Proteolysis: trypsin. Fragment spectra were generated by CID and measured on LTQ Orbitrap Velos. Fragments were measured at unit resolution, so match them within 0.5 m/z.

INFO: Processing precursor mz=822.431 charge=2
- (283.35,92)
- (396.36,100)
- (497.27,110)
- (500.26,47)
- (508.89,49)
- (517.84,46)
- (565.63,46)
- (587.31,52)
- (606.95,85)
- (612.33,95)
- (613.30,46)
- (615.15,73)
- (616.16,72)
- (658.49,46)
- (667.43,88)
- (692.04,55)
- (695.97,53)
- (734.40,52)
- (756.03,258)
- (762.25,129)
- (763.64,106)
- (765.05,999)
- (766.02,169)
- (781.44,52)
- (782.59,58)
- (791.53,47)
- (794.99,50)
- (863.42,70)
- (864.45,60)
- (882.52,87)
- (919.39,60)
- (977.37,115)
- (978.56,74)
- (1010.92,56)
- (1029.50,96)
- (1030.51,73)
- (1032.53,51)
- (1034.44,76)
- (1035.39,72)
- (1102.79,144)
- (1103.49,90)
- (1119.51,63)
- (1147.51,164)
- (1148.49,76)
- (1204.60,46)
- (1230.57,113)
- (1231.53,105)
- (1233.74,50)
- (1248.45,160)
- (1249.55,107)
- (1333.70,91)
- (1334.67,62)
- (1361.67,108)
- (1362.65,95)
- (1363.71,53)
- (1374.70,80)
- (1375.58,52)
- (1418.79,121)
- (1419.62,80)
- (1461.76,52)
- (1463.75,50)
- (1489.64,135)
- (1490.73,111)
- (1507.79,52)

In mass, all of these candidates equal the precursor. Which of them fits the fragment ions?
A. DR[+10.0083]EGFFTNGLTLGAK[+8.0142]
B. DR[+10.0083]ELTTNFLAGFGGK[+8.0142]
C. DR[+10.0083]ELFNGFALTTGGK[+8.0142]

A
Matches among the b and y ions: 20 for A, 6 for B and 6 for C.

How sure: 99%
Fragment annotation:
y4 396.36
y5 497.27
a5 587.31
b5 615.15
y7 667.43
a6 734.40
y14-H2O^2+ 756.03
b6 762.25
y14^2+ 765.05
y8 781.44
b7 863.42
y9 882.52
b8 977.37
b8 isotope 978.56
y10 1029.50
y10 isotope 1030.51
b9 1034.44
a10 1119.51
b10 1147.51
b10 isotope 1148.49
b11-H2O 1230.57
y12 1233.74
b11 1248.45
b11 isotope 1249.55
b12 1361.67
y13 1362.65
y13 isotope 1363.71
b13 1418.79
b13 isotope 1419.62
a14 1461.76
b14 1489.64
b14 isotope 1490.73